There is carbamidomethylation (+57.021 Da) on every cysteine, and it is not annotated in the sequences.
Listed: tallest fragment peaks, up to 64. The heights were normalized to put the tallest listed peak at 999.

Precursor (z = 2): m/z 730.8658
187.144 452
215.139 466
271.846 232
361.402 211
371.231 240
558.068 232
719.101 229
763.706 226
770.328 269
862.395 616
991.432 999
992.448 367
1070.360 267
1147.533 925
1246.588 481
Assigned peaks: 187.144 a2+ | 215.139 b2+ | 371.231 b4+ | 862.395 y8+ | 991.432 y9+ | 1147.533 y11+ | 1246.588 y12+
Putative peptide: TIVGVEGDLEESGR, highly likely, 90%
Modified residues: none
Matched intensity: 67%
Bond coverage: 5 of 13
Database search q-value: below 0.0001
From protein: Aerobic cobaltochelatase subunit CobN (cobN, A0A0D8FQX3)
Taxon: Ferrimicrobium acidiphilum
Precursor neutral mass: 1459.717 Da

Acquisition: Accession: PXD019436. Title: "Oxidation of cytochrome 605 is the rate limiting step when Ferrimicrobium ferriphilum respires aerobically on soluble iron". The specimen is from Ferrimicrobium acidiphilum DSM 19497. Conditions of this sample: strain: DSM 19497; material: cells. Digestion of the proteins employed trypsin. The instrument in this experiment was Orbitrap Fusion; ions were fragmented by HCD.